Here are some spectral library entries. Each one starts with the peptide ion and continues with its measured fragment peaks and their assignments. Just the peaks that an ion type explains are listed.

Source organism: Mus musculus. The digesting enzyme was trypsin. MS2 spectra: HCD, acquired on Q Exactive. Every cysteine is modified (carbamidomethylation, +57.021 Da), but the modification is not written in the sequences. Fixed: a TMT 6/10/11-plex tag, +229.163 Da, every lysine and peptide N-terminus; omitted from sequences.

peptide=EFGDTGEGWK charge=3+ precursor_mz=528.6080
[102.055,249] immonium E,
[120.081,73] immonium F,
[141.066,44] int. TG-H2O,
[159.077,79] int. TG,
[159.091,511] immonium W,
[187.071,142] int. GE,
[216.113,127] int. GW-CO,
[230.170,342] tag ion,
[244.108,57] int. GW,
[273.167,178] y(2)-NH3(2+),
[331.217,74] a(1),
[359.212,226] b(1),
[376.275,1000] y(1),
[478.286,42] a(2),
[506.280,140] b(2),
[562.354,190] y(2),
[563.302,190] b(3),
[619.375,373] y(3),
[678.328,504] b(4),
[751.381,47] a(5),
[779.376,92] b(5),
[818.386,38] b(6)-H2O,
[836.397,184] b(6),
[937.444,42] a(7),
[965.439,59] b(7),
[1022.460,48] b(8)
Probability: 0.99

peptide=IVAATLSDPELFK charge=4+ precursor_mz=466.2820
[102.055,167] immonium E,
[120.081,958] immonium F,
[185.092,56] int. DP-CO,
[187.144,157] int. TL-CO,
[199.107,291] int. PE-CO,
[213.087,57] int. DP,
[215.139,70] int. TL,
[227.102,532] int. PE,
[230.170,376] tag ion,
[262.175,84] y(2)(2+),
[315.259,130] a(1),
[340.186,61] int. PEL,
[342.129,67] int. DPE,
[343.254,322] b(1),
[376.275,1000] y(1),
[414.327,51] a(2),
[442.322,452] b(2),
[485.364,42] a(3),
[513.359,562] b(3),
[523.343,932] y(2),
[584.396,402] b(4),
[636.427,272] y(3),
[667.433,216] b(5)-H2O,
[685.443,265] b(5),
[765.470,59] y(4),
[780.517,44] b(6)-H2O,
[862.521,66] y(5),
[982.576,123] b(8)-H2O,
[1000.586,116] b(8)
Probability: 0.99

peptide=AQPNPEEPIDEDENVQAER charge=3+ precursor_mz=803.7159
[175.119,344] y(1),
[230.170,448] tag ion,
[301.207,213] b(1),
[326.171,177] int. PID,
[356.145,282] int. PEE,
[375.198,146] y(3),
[429.265,917] b(2),
[503.255,141] y(4),
[612.365,145] a(4),
[640.361,1000] b(4),
[716.367,134] y(6),
[845.409,226] y(7),
[866.456,179] b(6),
[960.437,188] y(8),
[995.499,318] b(7),
[1089.480,202] y(9),
[1204.507,392] y(10),
[1414.641,332] y(12)
Probability: 0.99

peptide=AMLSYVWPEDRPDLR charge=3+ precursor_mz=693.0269
[102.055,65] immonium E,
[136.076,342] immonium Y,
[158.092,83] y(1)-NH3,
[159.092,455] immonium W,
[175.119,368] y(1),
[230.170,607] tag ion,
[271.176,76] y(2)-NH3,
[273.212,63] a(1),
[288.203,1000] y(2),
[301.207,142] b(1),
[328.695,85] y(5)(2+),
[369.188,86] int. DRP,
[432.248,117] b(2),
[500.282,50] y(4),
[545.332,96] b(3),
[614.353,91] b(4)-H2O,
[632.363,271] b(4),
[767.431,67] a(5),
[777.408,57] b(5)-H2O,
[795.425,170] b(5),
[894.495,142] b(6)
Probability: 0.99

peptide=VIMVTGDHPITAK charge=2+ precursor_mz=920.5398
[110.071,187] immonium H,
[230.170,1000] tag ion,
[301.243,269] a(1),
[329.238,507] b(1),
[376.275,312] y(1),
[414.328,52] a(2),
[442.322,361] b(2),
[447.312,143] y(2),
[548.360,210] y(3),
[573.362,385] b(3),
[661.444,53] y(4),
[672.430,177] b(4),
[758.496,473] y(5),
[773.477,71] b(5),
[877.543,52] y(6)-H2O,
[895.554,141] y(6),
[945.526,250] b(7),
[946.529,254] b(7)+i,
[1082.586,81] b(8),
[1168.656,51] y(9),
[1169.653,70] y(9)+i
Probability: 0.99

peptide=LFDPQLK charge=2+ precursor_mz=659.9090
[226.118,88] int. PQ,
[230.170,827] tag ion,
[315.259,227] a(1),
[339.202,37] int. PQL,
[343.253,323] b(1),
[376.275,294] y(1),
[462.327,45] a(2),
[489.359,188] y(2),
[490.322,145] b(2),
[605.348,925] b(3),
[617.417,62] y(3),
[714.469,1000] y(4),
[802.464,31] a(5),
[829.497,49] y(5),
[830.459,81] b(5),
[943.544,34] b(6),
[976.564,61] y(6)
Probability: 0.99